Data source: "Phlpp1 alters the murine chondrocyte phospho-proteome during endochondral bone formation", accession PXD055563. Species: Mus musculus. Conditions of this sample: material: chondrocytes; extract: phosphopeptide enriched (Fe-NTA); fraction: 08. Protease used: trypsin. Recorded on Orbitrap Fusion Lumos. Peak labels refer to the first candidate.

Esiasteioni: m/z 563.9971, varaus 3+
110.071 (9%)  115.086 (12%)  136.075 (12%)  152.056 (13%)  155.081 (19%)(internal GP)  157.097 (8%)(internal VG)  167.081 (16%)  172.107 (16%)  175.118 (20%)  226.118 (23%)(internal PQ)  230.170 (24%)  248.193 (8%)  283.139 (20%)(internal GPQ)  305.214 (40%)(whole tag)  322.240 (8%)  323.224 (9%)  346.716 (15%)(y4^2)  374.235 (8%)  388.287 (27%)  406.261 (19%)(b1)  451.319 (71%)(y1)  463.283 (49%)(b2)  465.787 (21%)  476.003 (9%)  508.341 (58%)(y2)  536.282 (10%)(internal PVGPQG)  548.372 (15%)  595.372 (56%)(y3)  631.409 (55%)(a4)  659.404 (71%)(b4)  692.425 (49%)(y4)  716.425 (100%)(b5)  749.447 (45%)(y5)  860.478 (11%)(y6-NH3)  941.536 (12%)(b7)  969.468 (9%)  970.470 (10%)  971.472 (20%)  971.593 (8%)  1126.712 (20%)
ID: [+304.2071]-TGPVGPQGPSGK[+304.2071]
Confidence: 0.99
Theoretical neutral mass: 1688.9707 Da | Error: -0.7 ppm | Explained intensity: 71% | Bonds covered: 9 of 11 | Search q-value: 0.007 | Source protein: Collagen alpha-1(XI) chain (Col11a1, Q61245) | Measured neutral mass: 1688.969 Da | Residues whose order the peaks leave open: P3-V4, P6-Q7